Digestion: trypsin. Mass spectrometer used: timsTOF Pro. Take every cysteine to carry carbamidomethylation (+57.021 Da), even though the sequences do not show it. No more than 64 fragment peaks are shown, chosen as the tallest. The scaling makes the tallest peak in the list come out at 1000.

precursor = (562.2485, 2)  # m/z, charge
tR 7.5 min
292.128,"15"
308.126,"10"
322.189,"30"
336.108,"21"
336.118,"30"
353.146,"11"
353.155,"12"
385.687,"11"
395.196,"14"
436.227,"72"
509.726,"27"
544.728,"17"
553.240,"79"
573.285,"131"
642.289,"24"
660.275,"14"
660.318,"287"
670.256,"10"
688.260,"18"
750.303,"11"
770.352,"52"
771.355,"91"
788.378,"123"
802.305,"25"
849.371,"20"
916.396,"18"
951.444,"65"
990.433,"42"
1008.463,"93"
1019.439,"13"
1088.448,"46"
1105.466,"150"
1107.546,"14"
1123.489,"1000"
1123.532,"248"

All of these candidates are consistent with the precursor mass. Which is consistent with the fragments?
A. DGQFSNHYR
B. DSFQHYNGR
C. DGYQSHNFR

C, namely DGYQSHNFR. b and y ions with a match: 2 for A, 2 for B and 10 for C.

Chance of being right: 99%
Peak labels: 1123.489 = parent | 660.318 = y5 | 573.285 = y4 | 788.378 = y6 | 1008.463 = y8 | 771.355 = y6-17 | 553.240 = parent-18^2+ | 436.227 = y3 | 951.444 = y7 | 322.189 = y2 | 336.118 = b3 | 802.305 = b7 | 688.260 = b6 | 660.275 = a6 | 353.155 = QSH internal | 385.687 = y6-18^2+ | 670.256 = b6-18 | 308.126 = a3